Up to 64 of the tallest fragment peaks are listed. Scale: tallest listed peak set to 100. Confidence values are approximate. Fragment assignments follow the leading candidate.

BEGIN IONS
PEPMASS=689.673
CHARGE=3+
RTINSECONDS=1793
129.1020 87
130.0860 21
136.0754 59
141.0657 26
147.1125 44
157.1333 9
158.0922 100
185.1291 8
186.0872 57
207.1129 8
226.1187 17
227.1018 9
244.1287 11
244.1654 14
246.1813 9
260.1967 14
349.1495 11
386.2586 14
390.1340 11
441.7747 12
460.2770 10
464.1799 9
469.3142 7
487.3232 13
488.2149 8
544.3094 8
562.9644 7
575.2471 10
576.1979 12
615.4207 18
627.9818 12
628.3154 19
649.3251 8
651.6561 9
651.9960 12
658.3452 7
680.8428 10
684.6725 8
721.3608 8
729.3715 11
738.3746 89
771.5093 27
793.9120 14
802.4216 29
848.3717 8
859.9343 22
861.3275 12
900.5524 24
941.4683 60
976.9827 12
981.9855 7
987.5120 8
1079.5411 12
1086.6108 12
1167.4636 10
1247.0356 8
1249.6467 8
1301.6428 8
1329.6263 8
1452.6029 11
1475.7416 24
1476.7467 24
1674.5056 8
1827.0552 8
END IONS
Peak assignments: 129.1020 = y1-H2O, 130.0860 = y1-NH3, 136.0754 = immonium Y, 147.1125 = y1, 158.0922 = a2, 186.0872 = b2, 227.1018 = internal PE, 244.1287 = internal DK, 244.1654 = y4 2+, 260.1967 = y2, 349.1495 = b3, 386.2586 = y7 2+, 390.1340 = internal PEM[Dioxidation], 441.7747 = y8-H2O 2+, 464.1799 = b4, 469.3142 = y4-H2O, 487.3232 = y4, 575.2471 = b5-NH3, 576.1979 = internal PEM[Dioxidation]GE, 615.4207 = y5, 627.9818 = y16 3+, 628.3154 = y16 3+ 13C, 651.6561 = y17 3+, 651.9960 = y17 3+ 13C, 680.8428 = y12-H2O 2+, 729.3715 = y13-H2O 2+, 738.3746 = y13 2+, 771.5093 = y7, 793.9120 = y14-NH3 2+, 802.4216 = y14 2+, 859.9343 = y15 2+, 900.5524 = y8, 941.4683 = y16 2+, 976.9827 = y17 2+, 1086.6108 = y10, 1167.4636 = b10, 1249.6467 = y11, 1452.6029 = b13, 1475.7416 = y13, 1476.7467 = y13 13C
Candidate: NAYDKPEM[Dioxidation]GEEGVKNLLK
P(correct): 0.90
Modified residues: dioxidation on M8
Elemental formula: C88H143N23O32S
Backbone bonds with an ion: 13 of 17
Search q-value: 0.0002
Observed mass: 2065.997 Da
Order not fixed by the main ion series: P6-E7, G9-E10, G12-V13, N15-L16

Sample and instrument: The sample under study is from Prevotella intermedia ATCC 25611 = DSM 20706. Conditions of this sample: strain: ATCC 25611; medium: brain-heart infusion and tryptic soy broth with hemin, vitamin K and cysteine; time: 24 h growth. Peptides were produced with trypsin as the protease. The instrument was Orbitrap Fusion Lumos.